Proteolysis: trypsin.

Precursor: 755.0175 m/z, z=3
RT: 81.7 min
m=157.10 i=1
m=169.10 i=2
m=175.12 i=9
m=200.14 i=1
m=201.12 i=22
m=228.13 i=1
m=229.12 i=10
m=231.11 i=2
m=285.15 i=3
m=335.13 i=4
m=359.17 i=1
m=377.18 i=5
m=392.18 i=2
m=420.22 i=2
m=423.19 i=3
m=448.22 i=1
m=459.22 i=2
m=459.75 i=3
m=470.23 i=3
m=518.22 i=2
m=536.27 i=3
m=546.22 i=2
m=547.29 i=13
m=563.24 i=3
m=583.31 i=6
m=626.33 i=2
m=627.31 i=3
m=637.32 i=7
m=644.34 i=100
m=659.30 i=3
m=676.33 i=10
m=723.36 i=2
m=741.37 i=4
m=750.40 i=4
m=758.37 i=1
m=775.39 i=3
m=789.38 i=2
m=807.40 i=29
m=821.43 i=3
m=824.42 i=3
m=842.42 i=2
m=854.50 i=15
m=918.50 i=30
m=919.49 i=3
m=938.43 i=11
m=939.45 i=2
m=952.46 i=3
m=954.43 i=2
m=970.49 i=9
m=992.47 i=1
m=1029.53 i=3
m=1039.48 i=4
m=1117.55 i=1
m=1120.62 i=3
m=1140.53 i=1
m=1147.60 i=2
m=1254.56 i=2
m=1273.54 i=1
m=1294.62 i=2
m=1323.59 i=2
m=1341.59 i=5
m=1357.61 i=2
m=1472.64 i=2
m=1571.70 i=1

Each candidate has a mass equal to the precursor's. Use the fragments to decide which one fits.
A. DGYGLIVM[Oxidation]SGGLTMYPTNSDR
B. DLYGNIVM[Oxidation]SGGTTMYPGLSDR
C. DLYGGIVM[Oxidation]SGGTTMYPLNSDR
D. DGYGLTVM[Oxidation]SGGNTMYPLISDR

The answer is B. b and y ions matched to peaks: 3 for A, 15 for B, 5 for C and 2 for D.

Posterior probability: 99%
Fragment assignments: y1+ (175.12), int NI-CO (200.14), a2+ (201.12), int NI (228.13), b2+ (229.12), int GNI (285.15), int YGN (335.13), y3+ (377.18), b3+ (392.18), int LYGN (448.22), int PGLSD (470.23), b5-NH3+ (546.22), y5+ (547.29), b5+ (563.24), y6-H2O+ (626.33), y6-NH3+ (627.31), y6+ (644.34), b6-NH3+ (659.30), b6+ (676.33), b7-NH3+ (758.37), b7+ (775.39), y7-H2O+ (789.38), y7+ (807.40), y8+ (938.43), y9+ (1039.48), y10+ (1140.53), y12+ (1254.56), y13-H2O+ (1323.59), y13+ (1341.59)